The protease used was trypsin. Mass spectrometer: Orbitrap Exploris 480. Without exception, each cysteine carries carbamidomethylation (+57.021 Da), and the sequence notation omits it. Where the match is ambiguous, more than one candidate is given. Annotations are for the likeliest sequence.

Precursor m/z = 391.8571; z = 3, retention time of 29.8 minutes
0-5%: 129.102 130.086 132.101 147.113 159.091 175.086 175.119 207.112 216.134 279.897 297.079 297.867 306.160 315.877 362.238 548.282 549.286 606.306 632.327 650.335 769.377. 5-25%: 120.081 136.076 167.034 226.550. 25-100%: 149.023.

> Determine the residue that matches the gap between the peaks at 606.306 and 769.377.
Spacing 163.071 -> tyrosine (Y), residue mass 163.063.

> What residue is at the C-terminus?
Lysine, i.e. K.

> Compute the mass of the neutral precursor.
It is 1172.549 Da, since (m/z − 1.00728) × 3 gives that value.

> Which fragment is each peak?
120.08 = immonium F, 136.08 = immonium Y, 606.31 = y5, 129.10 = y1-H2O, 159.09 = immonium W, 147.11 = y1, 769.38 = y6, 130.09 = y1-NH3, 362.24 = y3, 306.16 = a2

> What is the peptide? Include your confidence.
FWAYDESKK - very high

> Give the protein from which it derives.
Mitochondrial carrier (DAEQUDRAFT_724428, A0A165RRI4, Daedalea quercina), residues 97 to 105 (shared; other genes: 1).

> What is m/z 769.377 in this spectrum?
m/z 769.377 is identified as y6, representing the last 6 residues (YDESKK), charge 1+.